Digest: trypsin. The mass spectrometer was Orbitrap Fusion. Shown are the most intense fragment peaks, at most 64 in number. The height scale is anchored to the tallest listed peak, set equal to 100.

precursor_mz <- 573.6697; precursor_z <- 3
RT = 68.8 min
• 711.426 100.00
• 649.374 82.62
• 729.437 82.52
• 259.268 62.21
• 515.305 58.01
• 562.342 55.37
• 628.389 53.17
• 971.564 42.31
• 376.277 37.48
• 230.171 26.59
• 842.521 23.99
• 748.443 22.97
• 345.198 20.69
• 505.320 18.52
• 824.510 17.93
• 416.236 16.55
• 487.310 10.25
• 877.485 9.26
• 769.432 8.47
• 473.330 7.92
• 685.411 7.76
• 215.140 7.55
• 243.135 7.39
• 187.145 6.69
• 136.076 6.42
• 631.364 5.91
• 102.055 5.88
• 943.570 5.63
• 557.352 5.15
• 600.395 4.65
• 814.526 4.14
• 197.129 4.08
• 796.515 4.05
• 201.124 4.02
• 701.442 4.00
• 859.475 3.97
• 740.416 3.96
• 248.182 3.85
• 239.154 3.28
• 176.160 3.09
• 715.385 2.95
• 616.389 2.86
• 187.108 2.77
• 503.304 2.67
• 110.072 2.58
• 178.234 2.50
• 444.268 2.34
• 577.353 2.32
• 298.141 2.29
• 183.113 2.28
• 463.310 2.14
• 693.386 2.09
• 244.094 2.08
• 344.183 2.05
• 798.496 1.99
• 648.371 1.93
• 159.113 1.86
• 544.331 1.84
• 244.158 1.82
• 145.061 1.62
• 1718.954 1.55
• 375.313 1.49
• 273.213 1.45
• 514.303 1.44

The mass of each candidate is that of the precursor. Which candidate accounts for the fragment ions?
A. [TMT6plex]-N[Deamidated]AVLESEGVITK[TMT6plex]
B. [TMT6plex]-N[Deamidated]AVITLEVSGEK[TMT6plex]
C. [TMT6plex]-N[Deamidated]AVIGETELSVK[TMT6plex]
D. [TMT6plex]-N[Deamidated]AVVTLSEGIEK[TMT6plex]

Option B: [TMT6plex]-N[Deamidated]AVITLEVSGEK[TMT6plex].

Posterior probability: 99%
Fragment ions: immonium E 102.055; internal-SG 145.061; internal-VS-CO 159.113; internal-VS 187.108; internal-IT-CO 187.145; internal-IT-H2O 197.129; internal-IT 215.140; whole tag 230.171; internal-LE 243.135; y2-H2O(2+) 244.158; internal-TLE 344.183; b1 345.198; y1 376.277; b2 416.236; a3 487.310; y2 505.320; b3 515.305; y3-H2O 544.331; y3 562.342; a4 600.395; b4 628.389; y4-H2O 631.364; y4 649.374; a5 701.442; b5-H2O 711.426; b5 729.437; y5 748.443; a6 814.526; b6-H2O 824.510; b6 842.521; y6-H2O 859.475; y6 877.485; a7 943.570; b7 971.564